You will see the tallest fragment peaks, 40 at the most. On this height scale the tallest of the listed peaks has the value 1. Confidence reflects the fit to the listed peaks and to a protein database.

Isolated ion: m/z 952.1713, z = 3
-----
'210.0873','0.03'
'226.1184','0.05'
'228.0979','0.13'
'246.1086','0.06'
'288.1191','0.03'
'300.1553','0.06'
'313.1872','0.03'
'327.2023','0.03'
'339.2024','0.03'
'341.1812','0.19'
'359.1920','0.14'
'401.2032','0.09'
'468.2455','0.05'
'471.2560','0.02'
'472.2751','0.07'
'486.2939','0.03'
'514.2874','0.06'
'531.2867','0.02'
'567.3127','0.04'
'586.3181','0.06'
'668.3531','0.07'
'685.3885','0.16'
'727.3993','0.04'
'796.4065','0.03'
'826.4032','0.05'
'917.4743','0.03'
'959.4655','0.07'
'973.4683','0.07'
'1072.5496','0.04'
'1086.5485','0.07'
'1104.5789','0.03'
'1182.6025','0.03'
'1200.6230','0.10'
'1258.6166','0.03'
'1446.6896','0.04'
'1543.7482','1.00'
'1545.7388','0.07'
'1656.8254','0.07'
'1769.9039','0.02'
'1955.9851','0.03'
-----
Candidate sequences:
1. [Carbamidomethyl]-STLINVLTGELIPTSGEIYQHENIR (moderate, 75%)
2. other (very weak, 25%)
Matched peaks: 1543.7482 (y13), 341.1812 (b3-H2O), 685.3885 (b6), 359.1920 (b3), 228.0979 (b2-H2O), 401.2032 (int LTGE), 668.3531 (y5), 959.4655 (y7), 472.2751 (b4), 1656.8254 (y14), 586.3181 (b5), 246.1086 (b2), 300.1553 (int GEL), 1072.5496 (y8), 1446.6896 (y12), 288.1191 (int TGE), 327.2023 (int INV), 1258.6166 (y10), 1955.9851 (y17), 796.4065 (y6), 1769.9039 (y15), 531.2867 (y4)

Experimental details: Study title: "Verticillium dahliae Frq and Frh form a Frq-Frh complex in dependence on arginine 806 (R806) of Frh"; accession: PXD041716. The sample was obtained from Verticillium dahliae JR2. Sample details: strain: JR2; material: mycelium; medium: simulated xylem medium; time: 2 days; extract: GFP pull-down eluate. Protease for the digest: trypsin. The experiment used Q Exactive HF as its mass spectrometer. Processing: isotope clusters collapsed and converted to charge 1; other peaks left as measured.